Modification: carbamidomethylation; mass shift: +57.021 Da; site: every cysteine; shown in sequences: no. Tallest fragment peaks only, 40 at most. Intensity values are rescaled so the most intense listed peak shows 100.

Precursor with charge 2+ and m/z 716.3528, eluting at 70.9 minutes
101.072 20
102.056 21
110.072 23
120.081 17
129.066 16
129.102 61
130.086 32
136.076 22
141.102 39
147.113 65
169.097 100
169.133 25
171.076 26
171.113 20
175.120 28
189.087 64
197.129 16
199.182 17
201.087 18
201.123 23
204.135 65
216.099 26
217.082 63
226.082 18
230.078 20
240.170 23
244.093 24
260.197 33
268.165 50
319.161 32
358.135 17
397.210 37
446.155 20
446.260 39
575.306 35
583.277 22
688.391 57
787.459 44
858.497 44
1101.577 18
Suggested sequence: SENDQAVIEGEIK
Confidence in the match: confident, 99%
Elemental formula: C59H98N16O25 | Theoretical neutral mass: 1430.6889 Da | Precursor error: +1.5 ppm | Intensity explained: 47% | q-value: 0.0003 | Source protein: Superoxide dismutase [Cu-Zn] (sod-1, P34697) | Location: 46-58 | Species: Caenorhabditis elegans
Ions assigned: Imm-Q = 101.072, Imm-E = 102.056, y1-H2O = 129.102, y1-NH3 = 130.086, y1 = 147.113, a2 = 189.087, b2 = 217.082, y2 = 260.197, internal NDQ = 358.135, b4 = 446.155, y4 = 446.260, y5 = 575.306, y6 = 688.391, y7 = 787.459, y8 = 858.497, y10 = 1101.577

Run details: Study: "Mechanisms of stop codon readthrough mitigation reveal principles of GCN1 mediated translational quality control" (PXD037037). Species listed for the study: Caenorhabditis elegans and Homo sapiens. The peptides come from proteins digested with trypsin. How were the spectra acquired? On Q Exactive HF, using HCD.